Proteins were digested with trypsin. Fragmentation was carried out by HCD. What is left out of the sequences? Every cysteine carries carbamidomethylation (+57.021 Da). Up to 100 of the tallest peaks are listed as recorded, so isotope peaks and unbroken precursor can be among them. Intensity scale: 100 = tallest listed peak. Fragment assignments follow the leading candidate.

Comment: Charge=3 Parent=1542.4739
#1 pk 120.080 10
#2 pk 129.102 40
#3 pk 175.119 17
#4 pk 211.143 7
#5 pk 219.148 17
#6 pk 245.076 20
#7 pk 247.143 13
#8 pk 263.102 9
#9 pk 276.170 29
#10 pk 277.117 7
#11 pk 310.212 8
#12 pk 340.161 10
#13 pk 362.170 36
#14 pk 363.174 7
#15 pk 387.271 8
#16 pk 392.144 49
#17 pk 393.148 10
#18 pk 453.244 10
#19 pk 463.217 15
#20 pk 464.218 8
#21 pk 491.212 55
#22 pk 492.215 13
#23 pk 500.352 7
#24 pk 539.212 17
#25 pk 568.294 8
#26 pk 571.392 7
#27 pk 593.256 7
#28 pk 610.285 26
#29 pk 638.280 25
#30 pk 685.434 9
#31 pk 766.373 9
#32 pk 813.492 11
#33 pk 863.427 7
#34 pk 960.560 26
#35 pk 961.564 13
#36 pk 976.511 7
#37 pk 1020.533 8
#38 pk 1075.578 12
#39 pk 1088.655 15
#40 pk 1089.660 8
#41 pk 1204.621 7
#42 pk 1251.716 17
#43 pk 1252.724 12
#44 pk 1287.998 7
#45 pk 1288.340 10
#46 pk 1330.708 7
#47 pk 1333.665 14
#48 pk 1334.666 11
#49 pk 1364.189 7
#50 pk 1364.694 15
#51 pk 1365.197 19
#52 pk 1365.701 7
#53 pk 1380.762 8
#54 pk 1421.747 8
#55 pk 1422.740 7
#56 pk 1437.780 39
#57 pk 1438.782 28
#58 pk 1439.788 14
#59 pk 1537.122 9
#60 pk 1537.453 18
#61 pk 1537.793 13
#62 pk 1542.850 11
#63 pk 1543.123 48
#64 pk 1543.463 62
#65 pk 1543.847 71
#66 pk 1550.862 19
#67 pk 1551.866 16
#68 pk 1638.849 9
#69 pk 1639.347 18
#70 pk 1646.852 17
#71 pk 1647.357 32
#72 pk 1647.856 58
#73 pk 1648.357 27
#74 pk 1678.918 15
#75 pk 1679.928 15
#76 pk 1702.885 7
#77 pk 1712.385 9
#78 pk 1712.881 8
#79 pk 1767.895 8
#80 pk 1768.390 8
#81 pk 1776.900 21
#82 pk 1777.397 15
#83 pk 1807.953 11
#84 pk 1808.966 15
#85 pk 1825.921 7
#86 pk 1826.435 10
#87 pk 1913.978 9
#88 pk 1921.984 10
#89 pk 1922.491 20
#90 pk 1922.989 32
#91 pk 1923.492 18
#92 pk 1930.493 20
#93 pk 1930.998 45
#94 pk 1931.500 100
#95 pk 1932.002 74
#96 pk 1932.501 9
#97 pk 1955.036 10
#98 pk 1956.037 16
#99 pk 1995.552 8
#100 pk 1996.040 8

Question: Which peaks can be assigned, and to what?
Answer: 175.119 [y1], 387.271 [y3], 500.352 [y4], 571.392 [y5], 685.434 [y6], 813.492 [y7], 960.560 [y8], 1088.655 [y9], 1251.716 [y10], 1380.762 [y11], 1437.780 [y12], 1550.862 [y13], 1678.918 [y14], 1807.953 [y15], 1955.036 [y16], 1364.189 [y22++], 1646.852 [y27++], 1930.493 [y32++], 247.143 [b2], 362.170 [b3], 491.212 [b4], 638.280 [b5], 766.373 [b6], 863.427 [b7], 976.511 [b8], 1075.578 [b9], 1204.621 [b10], 1333.665 [b11], 1921.984 [y32-NH3++], 1767.895 [b15-H2O], 219.148 [a2], 463.217 [a4], 610.285 [a5], 211.143 [int PL], 245.076 [int DE], 263.102 [int FD], 276.170 [int FK], 277.117 [int EF], 310.212 [int PLV], 340.161 [int PQN], 392.144 [int FDE], 453.244 [int PQNL], 539.212 [int FDEF], 568.294 [int PLVEE], 120.080 [imm F], 363.174 [b3 iso1], 393.148 [int FDE iso1], 464.218 [a4 iso1], 492.215 [b4 iso1], 961.564 [y8 iso1], 1089.660 [y9 iso1], 1252.724 [y10 iso1], 1334.666 [b11 iso1], 1364.694 [y22++ iso1], 1365.197 [y22++ iso2], 1365.701 [y22++ iso3], 1438.782 [y12 iso1], 1439.788 [y12 iso2], 1551.866 [y13 iso1], 1647.357 [y27++ iso1], 1647.856 [y27++ iso2], 1648.357 [y27++ iso3], 1679.928 [y14 iso1], 1808.966 [y15 iso1], 1922.491 [y32-NH3++ iso1], 1922.989 [y32-NH3++ iso2], 1923.492 [y32-NH3++ iso3], 1930.998 [y32++ iso1], 1931.500 [y32++ iso2], 1932.002 [y32++ iso3], 1956.037 [y16 iso1]

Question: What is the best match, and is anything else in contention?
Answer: VFDEFKPLVEEPQNLIKQNCELFEQLGEYKFQNALLVR
Match confidence: confident
Could also be: none close

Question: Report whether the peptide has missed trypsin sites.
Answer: 2 in total, after K17 and K30.

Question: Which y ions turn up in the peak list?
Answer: y1, y3, y4, y5, y6, y7, y8, y9, y10, y11, y12, y13, y14, y15, y16, y22, y27 and y32.

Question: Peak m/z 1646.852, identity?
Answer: What appears at m/z 1646.852 is y27++, namely the last 27 residues (PQNLIKQNCELFEQLGEYKFQNALLVR), charge 2+.

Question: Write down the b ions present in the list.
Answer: b2, b3, b4, b5, b6, b7, b8, b9, b10 and b11.